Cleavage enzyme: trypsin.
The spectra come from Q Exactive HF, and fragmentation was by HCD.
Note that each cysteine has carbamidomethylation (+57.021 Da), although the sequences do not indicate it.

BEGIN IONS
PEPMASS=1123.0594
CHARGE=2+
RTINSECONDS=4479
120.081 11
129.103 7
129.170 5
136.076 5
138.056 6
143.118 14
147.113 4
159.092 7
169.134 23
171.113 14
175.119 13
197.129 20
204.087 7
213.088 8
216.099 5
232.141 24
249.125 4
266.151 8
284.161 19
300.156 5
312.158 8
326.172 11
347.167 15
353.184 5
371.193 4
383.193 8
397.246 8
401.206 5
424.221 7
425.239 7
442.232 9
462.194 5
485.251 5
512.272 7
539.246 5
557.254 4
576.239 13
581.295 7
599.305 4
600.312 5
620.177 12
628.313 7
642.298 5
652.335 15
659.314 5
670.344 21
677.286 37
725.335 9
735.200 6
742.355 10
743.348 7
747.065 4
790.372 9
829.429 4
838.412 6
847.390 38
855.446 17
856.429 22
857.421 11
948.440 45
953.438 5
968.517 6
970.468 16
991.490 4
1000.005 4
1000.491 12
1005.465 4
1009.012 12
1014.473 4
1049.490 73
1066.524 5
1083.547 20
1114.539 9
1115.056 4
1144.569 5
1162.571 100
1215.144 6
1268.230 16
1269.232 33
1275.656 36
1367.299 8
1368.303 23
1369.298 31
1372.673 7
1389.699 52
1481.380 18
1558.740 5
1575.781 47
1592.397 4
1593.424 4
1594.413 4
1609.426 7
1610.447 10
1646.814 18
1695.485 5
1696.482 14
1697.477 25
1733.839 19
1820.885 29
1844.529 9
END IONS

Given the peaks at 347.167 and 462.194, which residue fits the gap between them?
The two peaks differ by 115.027; this matches aspartate (D), residue mass 115.027.

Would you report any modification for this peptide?
Nope.

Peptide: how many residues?
The peptide has 21 residues.

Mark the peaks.
143.118 = internal GI-28 | 159.092 = W immonium | 169.134 = internal PV-28 | 171.113 = internal GI | 175.119 = y1 | 197.129 = internal PV | 213.088 = internal DP | 216.099 = internal TN | 232.141 = y2 | 266.151 = internal PVS-18 | 284.161 = internal PVS | 312.158 = internal DPV | 326.172 = b3 | 347.167 = y3 | 371.193 = internal PVSS | 397.246 = a4 | 425.239 = b4 | 442.232 = internal PVSSA | 462.194 = y4 | 485.251 = internal AWNI | 512.272 = b5 | 576.239 = y5 | 581.295 = b6-18 | 599.305 = b6 | 628.313 = internal PVSSAW | 652.335 = b7-18 | 670.344 = b7 | 677.286 = y6 | 790.372 = y7 | 838.412 = b8-18 | 847.390 = y8 | 856.429 = b8 | 948.440 = y9 | 953.438 = b9-17 | 970.468 = b9 | 1000.005 = y19-18^2+ | 1000.491 = y19-17^2+ | 1009.012 = y19^2+ | 1049.490 = y10 | 1066.524 = y20^2+ | 1083.547 = b10 | 1114.539 = precursor-17^2+ | 1144.569 = y11-18 | 1162.571 = y11 | 1275.656 = y12 | 1372.673 = y13-17 | 1389.699 = y13 | 1558.740 = y14-17 | 1575.781 = y14 | 1646.814 = y15 | 1733.839 = y16 | 1820.885 = y17

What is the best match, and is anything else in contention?
LDPVSSAWNILTTGITNDDGR
Posterior probability: 0.99

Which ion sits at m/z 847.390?
m/z 847.390 corresponds to y8, i.e. the last 8 residues (GITNDDGR), charge 1+.

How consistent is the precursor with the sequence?
m/z calculated: 1123.0584. Resulting error: +0.9 ppm.

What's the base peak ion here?
The m/z 1162.571 peak is y11, meaning the last 11 residues (LTTGITNDDGR), charge 1+.

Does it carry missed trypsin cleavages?
No missed cleavages.